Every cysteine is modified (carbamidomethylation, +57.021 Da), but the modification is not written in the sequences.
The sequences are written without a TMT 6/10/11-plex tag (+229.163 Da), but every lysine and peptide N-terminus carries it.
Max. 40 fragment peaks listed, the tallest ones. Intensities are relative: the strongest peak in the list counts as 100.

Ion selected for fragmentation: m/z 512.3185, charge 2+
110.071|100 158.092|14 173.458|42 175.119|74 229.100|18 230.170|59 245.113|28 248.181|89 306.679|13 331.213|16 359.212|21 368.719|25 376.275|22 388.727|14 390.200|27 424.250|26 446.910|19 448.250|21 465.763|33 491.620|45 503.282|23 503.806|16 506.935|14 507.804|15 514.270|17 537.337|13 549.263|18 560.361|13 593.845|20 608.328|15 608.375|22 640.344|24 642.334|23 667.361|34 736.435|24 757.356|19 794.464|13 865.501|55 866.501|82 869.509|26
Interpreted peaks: 110.071 [imm. H], 158.092 [y1-NH3], 175.119 [y1], 230.170 [cleaved tag], 368.719 [b5++], 424.250 [b2], 503.806 [p-NH3++], 537.337 [b3], 608.375 [b4], 736.435 [b5]
Putative peptide: GHLAQLR
ID confidence: high
Share of listed intensity explained: 31% | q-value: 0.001 | Source protein: Actin filament-associated protein 1-like 2 (AFAP1L2, Q8N4X5) | Species: Homo sapiens

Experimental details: Sample origin: Homo sapiens. Conditions of this sample: material: sperm from semen; clinical group: normal. Enzymatic digestion was performed using trypsin. Mass spectrometer: Orbitrap Fusion. Fragmentation method: HCD.